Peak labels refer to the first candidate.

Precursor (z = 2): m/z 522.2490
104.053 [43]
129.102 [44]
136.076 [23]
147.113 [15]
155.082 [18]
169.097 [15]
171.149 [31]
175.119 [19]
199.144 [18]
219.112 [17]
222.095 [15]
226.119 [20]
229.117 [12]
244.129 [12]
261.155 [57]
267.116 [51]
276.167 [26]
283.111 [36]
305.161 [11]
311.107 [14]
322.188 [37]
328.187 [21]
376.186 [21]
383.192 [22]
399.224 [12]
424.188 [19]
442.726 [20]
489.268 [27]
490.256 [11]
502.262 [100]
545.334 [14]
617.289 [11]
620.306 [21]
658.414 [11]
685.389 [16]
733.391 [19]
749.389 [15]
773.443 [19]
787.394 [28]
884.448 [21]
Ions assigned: 147.113 y1, 261.155 y2, 376.186 y3, 489.268 y4, 620.306 y5, 733.391 y6, 311.107 b2, 424.188 b3, 129.102 y1-H2O, 244.129 y2-NH3, 283.111 a2, 104.053 imm. M, 136.076 imm. Y
Peptide candidates:
* M[Oxidation]YLMLDNK 99%
Mods: oxidation on M1
Chemical formula: C45H74N10O14S2
Calculated monoisotopic mass: 1042.4827 Da
Share of listed intensity explained: 37%
Bond coverage: 6 of 7
Taxon: Homo sapiens
Order not shown by the fragments: M1-Y2
Likely also present: VVEIAPAPGLDPETR (3+, m/z 521.95): 175.119 y1, 199.144 b2, 276.167 y2, 328.187 b3, 502.262 y4, 617.289 y5, 787.394 y7, 884.448 y8

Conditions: The proteins underwent trypsin digestion. The peptide ions were fragmented by HCD; the mass spectrometer was Q Exactive.